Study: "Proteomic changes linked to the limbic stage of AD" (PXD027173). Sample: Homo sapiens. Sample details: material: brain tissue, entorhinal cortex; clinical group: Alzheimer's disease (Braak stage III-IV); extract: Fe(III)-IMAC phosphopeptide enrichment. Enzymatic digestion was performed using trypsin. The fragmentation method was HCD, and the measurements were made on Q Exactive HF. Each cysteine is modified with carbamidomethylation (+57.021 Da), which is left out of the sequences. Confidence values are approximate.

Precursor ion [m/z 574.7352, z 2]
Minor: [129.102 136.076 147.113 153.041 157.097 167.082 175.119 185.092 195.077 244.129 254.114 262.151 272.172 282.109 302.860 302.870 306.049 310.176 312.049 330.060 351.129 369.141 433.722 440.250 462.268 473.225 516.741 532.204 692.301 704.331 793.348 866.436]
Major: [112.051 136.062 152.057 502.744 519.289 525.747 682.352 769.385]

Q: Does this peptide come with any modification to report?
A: The answer is yes: phosphorylation on S2.

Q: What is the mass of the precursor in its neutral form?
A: 1147.456 Da, calculated as (m/z − 1.00728) × 2.

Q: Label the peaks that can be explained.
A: y1 +R = 175.12 | y2 +S = 262.15 | y4 +SL = 462.27 | y5 +G = 519.29 | y6 +Y = 682.35 | y7 +S = 769.39 | y8 +P = 866.44 | y8 2+ = 433.72 | b3-H3PO4 = 282.11 | b4-H3PO4 = 369.14 | b5-H3PO4 = 532.20 | parent-H3PO4 2+ = 525.75 | immonium Y = 136.08

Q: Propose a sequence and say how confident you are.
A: DS(ph)PSYGSLSR - 0.99

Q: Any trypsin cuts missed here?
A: Zero missed sites.